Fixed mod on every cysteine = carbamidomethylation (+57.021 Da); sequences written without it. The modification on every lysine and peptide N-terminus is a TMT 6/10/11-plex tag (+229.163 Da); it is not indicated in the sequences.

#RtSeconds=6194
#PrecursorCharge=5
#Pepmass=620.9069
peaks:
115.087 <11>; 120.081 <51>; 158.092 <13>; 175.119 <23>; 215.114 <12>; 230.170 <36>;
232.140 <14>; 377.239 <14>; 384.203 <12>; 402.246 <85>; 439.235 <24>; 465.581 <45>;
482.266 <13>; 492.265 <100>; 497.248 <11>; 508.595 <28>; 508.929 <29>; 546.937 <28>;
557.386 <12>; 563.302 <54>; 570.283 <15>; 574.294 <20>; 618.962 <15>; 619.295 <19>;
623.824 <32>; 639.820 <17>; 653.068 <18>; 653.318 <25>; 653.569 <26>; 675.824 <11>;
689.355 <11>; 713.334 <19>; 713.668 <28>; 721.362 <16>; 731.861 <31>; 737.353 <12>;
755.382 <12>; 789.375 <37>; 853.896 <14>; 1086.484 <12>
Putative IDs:
1. FDAPFRPADTDDEVRFDRFGDGIGR (very high)
Calculated mass: 3099.5002 Da | Precursor mass error: -0.7 ppm | Share of listed intensity explained: 84% | Backbone bonds with an ion: 15 of 24 | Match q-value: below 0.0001 | Measured neutral mass: 3099.498 Da
Identified fragments:
* 120.08 = F immonium
* 158.09 = y1-NH3
* 175.12 = y1
* 215.11 = y2-NH3
* 230.17 = intact tag
* 232.14 = y2
* 377.24 = b1
* 402.25 = y4
* 439.24 = y8(2+)
* 465.58 = y12(3+)
* 482.27 = b6(2+)
* 492.27 = b2
* 508.60 = y13(3+)
* 508.93 = y13(3+) 13C
* 546.94 = y14(3+)
* 563.30 = b3
* 570.28 = y10(2+)
* 574.29 = y6
* 618.96 = y16(3+)
* 619.30 = y16(3+) 13C
* 623.82 = b9(2+)
* 639.82 = y11-NH3(2+)
* 689.36 = y12-NH3(2+)
* 713.33 = y19(3+)
* 713.67 = y19(3+) 13C
* 721.36 = y7
* 731.86 = b11(2+)
* 789.38 = b12(2+)
* 853.90 = b13(2+)

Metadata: The sample originates from Mus musculus. Sample conditions: strain: C57BL/6J background; material: hippocampus; time: postnatal day 20; extract: total proteome (phospho-enrichment flow-through), high-pH reversed-phase fraction; tmt mix: 5 control and 5 Ndr1/2 double knockout hippocampi; fraction: high-pH fraction 4. The proteins had been digested by trypsin. Instrument used: Orbitrap Eclipse. Fragmentation used: HCD.